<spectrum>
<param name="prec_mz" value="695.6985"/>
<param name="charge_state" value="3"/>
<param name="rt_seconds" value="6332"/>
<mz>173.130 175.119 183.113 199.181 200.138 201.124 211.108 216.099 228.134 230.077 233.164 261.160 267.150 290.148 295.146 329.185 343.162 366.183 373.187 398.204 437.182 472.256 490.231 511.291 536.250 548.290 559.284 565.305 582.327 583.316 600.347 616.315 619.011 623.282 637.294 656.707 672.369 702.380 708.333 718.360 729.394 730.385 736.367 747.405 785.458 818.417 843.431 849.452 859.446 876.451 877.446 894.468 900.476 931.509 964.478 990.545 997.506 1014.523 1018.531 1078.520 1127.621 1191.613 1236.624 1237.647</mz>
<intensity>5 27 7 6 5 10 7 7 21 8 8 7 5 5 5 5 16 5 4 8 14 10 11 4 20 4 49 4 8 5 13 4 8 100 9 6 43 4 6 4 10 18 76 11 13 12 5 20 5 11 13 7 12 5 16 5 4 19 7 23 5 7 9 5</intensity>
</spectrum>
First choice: LNTSLAFFLNDLLSVM(+15.99)DR
Confidence: 0.99
Elemental formula: C93H149N23O29S
Theoretical neutral mass: 2084.0612 Da
Precursor mass error: +6.0 ppm
Explained intensity: 81%
Protein: Dedicator of cytokinesis protein 7 (DOCK7, Q96N67)
Protein positions: 1070-1087
Precursor neutral mass: 2084.074 Da
Identified fragments:
mz,ion
173.130,int(SL-CO)
175.119,y(1)
183.113,int(SL-H2O)
200.138,a(2)
201.124,int(SL)
211.108,b(2)-NH3
216.099,int(NT)
228.134,b(2)
230.077,int(ND)
233.164,int(FL-CO)
261.160,int(FL)
267.150,int(FF-CO)
290.148,y(2)
295.146,int(FF)
329.185,b(3)
343.162,int(LND)
366.183,int(AFF)
398.204,b(4)-H2O
437.182,y(3)
472.256,y(4)-CH4SO
490.231,int(FLND)
511.291,b(5)-H2O
536.250,y(4)
559.284,y(5)-CH4SO
582.327,b(6)-H2O
623.282,y(5)
672.369,y(6)-CH4SO
718.360,y(6)-H2O
729.394,b(7)-H2O
736.367,y(6)
747.405,b(7)
785.458,y(7)-CH4SO
849.452,y(7)
877.446,b(8)-NH3
894.468,b(8)
900.476,y(8)-CH4SO
964.478,y(8)
1014.523,y(9)-CH4SO
1078.520,y(9)
1191.613,y(10)
1236.624,b(11)

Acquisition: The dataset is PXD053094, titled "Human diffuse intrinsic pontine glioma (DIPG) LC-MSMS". The sample was sourced from Homo sapiens. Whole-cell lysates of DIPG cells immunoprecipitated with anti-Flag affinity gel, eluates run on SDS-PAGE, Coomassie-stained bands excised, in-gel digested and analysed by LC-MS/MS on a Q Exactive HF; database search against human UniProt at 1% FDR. Sample details: material: anti-Flag immunoprecipitate from whole-cell lysate; extract: Flag affinity pull-down, SDS-PAGE gel bands. The digest was prepared with trypsin. Instrument and fragmentation method: Q Exactive HF, HCD.